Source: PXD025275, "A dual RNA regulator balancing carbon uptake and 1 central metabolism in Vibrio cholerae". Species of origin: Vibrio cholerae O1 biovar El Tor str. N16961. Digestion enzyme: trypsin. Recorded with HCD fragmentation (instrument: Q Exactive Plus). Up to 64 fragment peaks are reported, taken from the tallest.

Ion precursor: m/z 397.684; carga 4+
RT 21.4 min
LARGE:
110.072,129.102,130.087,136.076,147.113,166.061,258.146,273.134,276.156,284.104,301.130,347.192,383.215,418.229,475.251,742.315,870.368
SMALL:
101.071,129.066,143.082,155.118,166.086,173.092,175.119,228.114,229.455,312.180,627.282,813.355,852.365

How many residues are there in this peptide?
The peptide has 15 residues.

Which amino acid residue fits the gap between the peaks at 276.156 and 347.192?
The gap is 71.036, which matches alanine (A), residue mass 71.037.

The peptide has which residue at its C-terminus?
Residue: lysine (K).

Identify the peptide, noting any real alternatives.
YHPDRNSGDAGAAEK
Confidence in the match: 0.99

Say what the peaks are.
301.130 [b2]; 110.072 [immonium H]; 347.192 [y3]; 147.113 [y1]; 258.146 [y2-H2O]; 136.076 [immonium Y]; 130.087 [y1-NH3]; 418.229 [y4]; 475.251 [y5]; 129.102 [y1-H2O]; 273.134 [a2]; 276.156 [y2]; 101.071 [internal AG-CO]; 129.066 [internal AG]; 627.282 [internal PDRNSG]; 143.082 [internal AA]